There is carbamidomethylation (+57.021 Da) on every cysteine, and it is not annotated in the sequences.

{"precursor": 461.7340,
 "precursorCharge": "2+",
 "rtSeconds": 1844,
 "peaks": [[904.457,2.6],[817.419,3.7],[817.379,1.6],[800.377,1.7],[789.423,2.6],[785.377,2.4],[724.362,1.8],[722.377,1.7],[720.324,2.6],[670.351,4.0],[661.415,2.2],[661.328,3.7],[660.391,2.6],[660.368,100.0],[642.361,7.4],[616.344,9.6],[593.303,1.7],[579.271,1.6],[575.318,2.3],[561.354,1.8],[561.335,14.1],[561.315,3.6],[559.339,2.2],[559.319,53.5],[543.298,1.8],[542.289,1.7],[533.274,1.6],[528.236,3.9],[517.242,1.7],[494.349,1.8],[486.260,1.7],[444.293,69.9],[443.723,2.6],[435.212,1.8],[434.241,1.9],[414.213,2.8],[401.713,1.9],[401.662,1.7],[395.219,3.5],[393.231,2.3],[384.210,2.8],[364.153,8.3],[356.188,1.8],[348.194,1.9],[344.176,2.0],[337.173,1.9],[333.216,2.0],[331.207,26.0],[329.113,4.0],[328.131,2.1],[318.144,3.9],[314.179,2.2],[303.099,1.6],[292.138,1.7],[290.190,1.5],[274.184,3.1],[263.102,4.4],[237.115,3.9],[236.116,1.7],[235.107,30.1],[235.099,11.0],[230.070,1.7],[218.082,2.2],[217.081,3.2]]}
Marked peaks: 274.184 y2 +VR, 331.207 y3 +G, 444.293 y4 +I, 559.319 y5 +D, 660.368 y6 +T, 263.102 b2 +DF, 364.153 b3 +T, 314.179 y3-NH3, 542.289 y5-NH3, 642.361 y6-H2O, 789.423 y7-H2O, 395.219 y7-H2O++, 235.107 a2, 217.081 internal TD
Match: DFTDIGVR 0.99
Modifications: none
Formula: C40H63N11O14
Calculated mass: 921.4556 Da
Intensity explained: 69%
Bond coverage: 5 of 7
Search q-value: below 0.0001
Source protein: Dihydroorotase (CCNA_00392, A0A0H3C5S1)
Residues: 21-28
Taxon: Caulobacter vibrioides
Observed mass: 921.453 Da

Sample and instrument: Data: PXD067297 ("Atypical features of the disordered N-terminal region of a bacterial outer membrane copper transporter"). organism=Caulobacter vibrioides NA1000. The sample: strain: NA1000; medium: PYE. For digestion, trypsin was used. MS instrument: timsTOF Pro.